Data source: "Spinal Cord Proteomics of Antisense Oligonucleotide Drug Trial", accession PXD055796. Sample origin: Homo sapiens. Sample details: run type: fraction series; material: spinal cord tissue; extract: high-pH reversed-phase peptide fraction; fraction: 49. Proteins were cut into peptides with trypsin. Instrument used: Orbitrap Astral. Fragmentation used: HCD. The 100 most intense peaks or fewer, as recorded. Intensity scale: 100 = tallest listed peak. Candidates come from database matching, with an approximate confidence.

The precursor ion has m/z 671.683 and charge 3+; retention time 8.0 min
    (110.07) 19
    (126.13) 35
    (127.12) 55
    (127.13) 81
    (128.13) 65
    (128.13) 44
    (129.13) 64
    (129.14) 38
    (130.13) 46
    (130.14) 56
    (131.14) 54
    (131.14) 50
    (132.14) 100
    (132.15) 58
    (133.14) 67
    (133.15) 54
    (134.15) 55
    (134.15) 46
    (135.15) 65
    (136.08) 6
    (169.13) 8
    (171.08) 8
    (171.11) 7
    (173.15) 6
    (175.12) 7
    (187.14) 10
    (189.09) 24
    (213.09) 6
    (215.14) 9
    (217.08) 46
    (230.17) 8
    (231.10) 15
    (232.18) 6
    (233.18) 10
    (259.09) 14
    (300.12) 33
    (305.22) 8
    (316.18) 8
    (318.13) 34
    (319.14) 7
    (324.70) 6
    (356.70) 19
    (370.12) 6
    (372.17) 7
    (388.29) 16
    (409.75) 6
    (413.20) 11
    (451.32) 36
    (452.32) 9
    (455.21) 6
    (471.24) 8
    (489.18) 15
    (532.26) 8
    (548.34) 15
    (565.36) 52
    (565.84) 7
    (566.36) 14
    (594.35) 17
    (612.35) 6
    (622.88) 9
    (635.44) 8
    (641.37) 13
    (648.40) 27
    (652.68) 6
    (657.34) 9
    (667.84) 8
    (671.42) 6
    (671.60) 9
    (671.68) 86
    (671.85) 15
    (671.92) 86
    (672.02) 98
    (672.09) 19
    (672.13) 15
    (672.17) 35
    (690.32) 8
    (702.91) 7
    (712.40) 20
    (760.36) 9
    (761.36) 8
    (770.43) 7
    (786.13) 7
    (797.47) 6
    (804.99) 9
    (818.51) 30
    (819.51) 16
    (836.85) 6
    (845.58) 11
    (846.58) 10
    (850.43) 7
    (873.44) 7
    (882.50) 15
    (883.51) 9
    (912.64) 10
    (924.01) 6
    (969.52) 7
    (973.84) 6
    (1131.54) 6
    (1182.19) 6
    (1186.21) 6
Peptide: SETITEEELVGLM(ox)NK(tmtpro) (almost certain)
Modified residues: oxidation on M13 and a TMTpro tag on K15; Formula: C79[13C]7H146N18[15N]2O32S; Theoretical neutral mass: 2012.0308 Da; Intensity explained: 66%; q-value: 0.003; Source protein: Carbonyl reductase [NADPH] 1 (CBR1, P16152); Observed mass: 2012.027 Da; Order not fixed by the main ion series: S1-E2, I4-T5, E8-V10, G11-L12
Explained peaks:
- reporter ion, 132.14
- reporter ion, 127.13
- reporter ion, 133.14
- reporter ion, 128.13
- reporter ion, 135.15
- reporter ion, 129.13
- reporter ion, 132.15
- reporter ion, 130.14
- reporter ion, 134.15
- reporter ion, 127.12
- reporter ion, 133.15
- reporter ion, 131.14
- y2, 565.36
- reporter ion, 131.14
- reporter ion, 134.15
- b2, 217.08
- reporter ion, 130.13
- reporter ion, 128.13
- reporter ion, 129.14
- y1, 451.32
- reporter ion, 126.13
- b3, 318.13
- b3-H2O, 300.12
- y5-CH4SO, 818.51
- y3-CH4SO, 648.40
- a2, 189.09
- y3, 712.40
- y3++, 356.70
- y5-CH4SO iso1, 819.51
- y2-NH3, 548.34
- y5, 882.50
- TEEE internal, 489.18
- y2 iso1, 566.36
- b4-H2O, 413.20
- y1 iso1, 452.32
- y5 iso1, 883.51
- b5, 532.26
- TIT internal, 316.18
- EEL internal, 372.17
- y8++, 612.35
- y3-CH4SO++, 324.70
- b10, 1131.54